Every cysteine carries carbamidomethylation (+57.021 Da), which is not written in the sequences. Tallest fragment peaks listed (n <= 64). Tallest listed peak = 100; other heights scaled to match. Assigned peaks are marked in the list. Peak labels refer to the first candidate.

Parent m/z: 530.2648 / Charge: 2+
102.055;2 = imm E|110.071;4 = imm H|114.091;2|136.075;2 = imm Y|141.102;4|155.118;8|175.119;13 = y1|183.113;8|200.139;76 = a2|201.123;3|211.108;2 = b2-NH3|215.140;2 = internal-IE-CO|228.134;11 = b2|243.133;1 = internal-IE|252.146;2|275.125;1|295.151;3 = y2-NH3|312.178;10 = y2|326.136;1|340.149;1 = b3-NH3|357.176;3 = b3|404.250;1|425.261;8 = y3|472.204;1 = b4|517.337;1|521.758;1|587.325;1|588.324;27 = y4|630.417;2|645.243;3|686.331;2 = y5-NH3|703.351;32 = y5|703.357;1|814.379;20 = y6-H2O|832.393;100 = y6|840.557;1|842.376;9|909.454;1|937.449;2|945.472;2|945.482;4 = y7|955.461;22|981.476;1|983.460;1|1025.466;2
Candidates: {"NIEDYIHR": "99%"}
Modifications: none
Formula: C46H70N14O15
Calculated mass: 1058.5145 Da
Mass error: +0.5 ppm
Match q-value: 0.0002
Precursor neutral mass: 1058.515 Da
Residues whose order the peaks leave open: none

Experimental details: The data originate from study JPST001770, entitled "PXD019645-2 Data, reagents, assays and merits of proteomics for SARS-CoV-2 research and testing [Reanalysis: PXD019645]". Protease: trypsin. Instrument = Orbitrap Fusion Lumos.